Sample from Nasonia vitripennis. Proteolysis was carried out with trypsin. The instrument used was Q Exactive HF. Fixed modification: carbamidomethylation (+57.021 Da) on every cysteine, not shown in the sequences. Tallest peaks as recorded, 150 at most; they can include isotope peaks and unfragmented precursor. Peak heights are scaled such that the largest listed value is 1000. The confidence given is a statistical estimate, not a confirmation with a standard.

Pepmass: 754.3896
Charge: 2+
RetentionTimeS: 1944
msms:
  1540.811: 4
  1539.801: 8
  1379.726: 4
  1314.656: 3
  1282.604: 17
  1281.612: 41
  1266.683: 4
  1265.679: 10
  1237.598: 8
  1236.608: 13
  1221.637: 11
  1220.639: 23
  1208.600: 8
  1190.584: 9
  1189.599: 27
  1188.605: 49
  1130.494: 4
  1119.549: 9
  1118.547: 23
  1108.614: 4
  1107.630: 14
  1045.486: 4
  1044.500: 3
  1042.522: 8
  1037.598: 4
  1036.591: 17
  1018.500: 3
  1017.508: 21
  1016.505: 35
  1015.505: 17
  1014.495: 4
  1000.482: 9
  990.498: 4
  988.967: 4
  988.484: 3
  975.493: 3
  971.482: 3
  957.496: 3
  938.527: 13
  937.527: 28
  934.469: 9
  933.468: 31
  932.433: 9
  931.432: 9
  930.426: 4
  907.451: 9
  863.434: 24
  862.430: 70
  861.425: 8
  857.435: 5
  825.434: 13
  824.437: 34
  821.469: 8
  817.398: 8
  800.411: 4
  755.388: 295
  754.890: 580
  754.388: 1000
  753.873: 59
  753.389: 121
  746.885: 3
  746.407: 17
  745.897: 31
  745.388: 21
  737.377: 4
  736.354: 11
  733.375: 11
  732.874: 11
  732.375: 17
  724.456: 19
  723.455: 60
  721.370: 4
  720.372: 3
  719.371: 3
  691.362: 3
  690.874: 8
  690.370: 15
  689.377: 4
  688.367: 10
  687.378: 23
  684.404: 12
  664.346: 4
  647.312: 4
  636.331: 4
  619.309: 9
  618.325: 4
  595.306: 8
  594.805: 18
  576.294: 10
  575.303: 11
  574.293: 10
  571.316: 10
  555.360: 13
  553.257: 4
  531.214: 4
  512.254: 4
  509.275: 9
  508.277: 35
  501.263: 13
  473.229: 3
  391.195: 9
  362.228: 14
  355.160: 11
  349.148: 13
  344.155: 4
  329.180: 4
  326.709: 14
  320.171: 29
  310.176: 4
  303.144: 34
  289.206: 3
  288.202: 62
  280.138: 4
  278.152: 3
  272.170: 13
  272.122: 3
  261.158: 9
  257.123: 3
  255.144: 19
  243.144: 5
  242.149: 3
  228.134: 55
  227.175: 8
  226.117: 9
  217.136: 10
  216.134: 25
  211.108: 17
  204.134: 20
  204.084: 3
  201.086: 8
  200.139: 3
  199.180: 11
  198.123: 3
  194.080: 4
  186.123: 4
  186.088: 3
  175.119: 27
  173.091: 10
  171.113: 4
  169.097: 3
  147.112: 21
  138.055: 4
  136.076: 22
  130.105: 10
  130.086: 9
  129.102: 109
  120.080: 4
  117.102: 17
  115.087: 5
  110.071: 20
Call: YRPTCAVSSTLPR
P(correct): 90%
PTMs: only the fixed ones; Mass error: +2.2 ppm; Bond coverage: 4 of 12; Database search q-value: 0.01; Precursor neutral mass: 1506.765 Da
Peaks accounted for: 136.076 Y immonium, 175.119 y(1), 255.144 y(2)-NH3, 272.170 y(2), 303.144 b(2)-NH3, 320.171 b(2), 553.257 b(10)-H2O^2+, 594.805 y(11)^2+, 595.306 y(11)^2+ iso1, 664.346 y(12)-NH3^2+, 745.388 p-H2O^2+, 754.388 p^2+, 754.890 p^2+ iso1, 755.388 p^2+ iso2, 990.498 y(9), 1188.605 y(11), 1189.599 y(11) iso1, 1208.600 a(11), 1236.608 b(11)
Probably mixed in: KNSAAVLHGINDLR (2+), giving 243.144 b(2), 288.202 y(2), 571.316 b(6), 684.404 b(7), 687.378 y(6), 824.437 y(7), 1036.591 y(9), 1107.630 y(10), 1220.639 b(12)